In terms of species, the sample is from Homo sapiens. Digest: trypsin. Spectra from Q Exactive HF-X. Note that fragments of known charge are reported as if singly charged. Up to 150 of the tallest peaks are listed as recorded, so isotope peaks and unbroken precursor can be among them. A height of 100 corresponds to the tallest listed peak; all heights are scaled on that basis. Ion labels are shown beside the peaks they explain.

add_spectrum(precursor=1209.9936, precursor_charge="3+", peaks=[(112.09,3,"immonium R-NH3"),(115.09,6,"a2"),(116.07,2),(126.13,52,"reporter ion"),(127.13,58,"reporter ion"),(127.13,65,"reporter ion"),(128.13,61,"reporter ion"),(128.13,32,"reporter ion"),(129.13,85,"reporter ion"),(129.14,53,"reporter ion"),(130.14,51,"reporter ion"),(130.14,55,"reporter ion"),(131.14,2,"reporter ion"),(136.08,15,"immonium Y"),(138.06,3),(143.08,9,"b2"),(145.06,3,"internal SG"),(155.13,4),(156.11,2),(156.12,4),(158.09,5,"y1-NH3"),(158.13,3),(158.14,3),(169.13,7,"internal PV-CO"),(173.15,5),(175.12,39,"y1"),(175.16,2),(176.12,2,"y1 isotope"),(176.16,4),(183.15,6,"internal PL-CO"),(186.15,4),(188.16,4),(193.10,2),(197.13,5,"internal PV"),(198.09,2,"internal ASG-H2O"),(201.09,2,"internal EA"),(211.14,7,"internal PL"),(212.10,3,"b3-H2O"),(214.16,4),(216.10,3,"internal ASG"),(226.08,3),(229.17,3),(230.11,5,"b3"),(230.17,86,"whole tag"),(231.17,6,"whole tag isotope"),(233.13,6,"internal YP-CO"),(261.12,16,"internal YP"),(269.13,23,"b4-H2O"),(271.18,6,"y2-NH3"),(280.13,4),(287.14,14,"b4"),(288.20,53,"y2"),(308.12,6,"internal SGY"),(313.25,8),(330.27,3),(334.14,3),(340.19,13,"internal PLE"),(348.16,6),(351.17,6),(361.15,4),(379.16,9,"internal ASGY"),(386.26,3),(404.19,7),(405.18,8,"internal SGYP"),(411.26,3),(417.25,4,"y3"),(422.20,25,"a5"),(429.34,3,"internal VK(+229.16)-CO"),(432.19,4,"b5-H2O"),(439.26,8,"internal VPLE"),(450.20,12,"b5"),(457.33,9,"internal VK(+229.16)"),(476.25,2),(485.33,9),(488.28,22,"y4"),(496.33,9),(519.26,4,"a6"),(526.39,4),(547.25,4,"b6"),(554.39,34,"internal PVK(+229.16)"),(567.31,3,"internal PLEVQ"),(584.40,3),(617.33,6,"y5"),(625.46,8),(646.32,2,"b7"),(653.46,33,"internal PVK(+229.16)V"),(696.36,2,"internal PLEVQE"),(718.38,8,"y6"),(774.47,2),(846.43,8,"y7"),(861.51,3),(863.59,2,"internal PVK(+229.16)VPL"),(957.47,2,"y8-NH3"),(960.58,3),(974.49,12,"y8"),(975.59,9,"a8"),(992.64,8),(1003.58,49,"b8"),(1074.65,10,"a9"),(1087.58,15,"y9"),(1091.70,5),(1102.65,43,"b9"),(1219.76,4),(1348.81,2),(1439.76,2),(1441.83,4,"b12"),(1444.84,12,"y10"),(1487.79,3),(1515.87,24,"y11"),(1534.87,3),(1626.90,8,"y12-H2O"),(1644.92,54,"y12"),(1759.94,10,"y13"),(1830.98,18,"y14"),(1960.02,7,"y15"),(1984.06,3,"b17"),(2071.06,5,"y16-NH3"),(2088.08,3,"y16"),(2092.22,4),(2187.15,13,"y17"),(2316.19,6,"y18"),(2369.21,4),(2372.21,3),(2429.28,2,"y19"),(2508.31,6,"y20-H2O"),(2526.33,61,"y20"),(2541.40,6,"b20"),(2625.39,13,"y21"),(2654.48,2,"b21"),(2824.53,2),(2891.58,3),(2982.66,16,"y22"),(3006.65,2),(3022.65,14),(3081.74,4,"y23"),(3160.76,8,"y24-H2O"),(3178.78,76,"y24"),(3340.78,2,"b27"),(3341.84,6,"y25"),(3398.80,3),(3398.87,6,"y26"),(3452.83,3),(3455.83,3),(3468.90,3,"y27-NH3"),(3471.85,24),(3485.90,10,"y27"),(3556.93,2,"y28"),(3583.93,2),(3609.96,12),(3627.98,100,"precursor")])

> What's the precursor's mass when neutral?
That works out to 3626.959 Da: (m/z − 1.00728) × 3.

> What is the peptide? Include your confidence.
1. AASGYPVK(+229.16)VPLEVQEADEAK(+229.16)LQQTEAELR | 0.99

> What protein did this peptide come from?
Valine--tRNA ligase (VARS1, P26640), residues 1223 to 1251.

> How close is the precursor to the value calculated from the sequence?
The m/z should be 1209.9927 in theory, so the error is +0.8 ppm.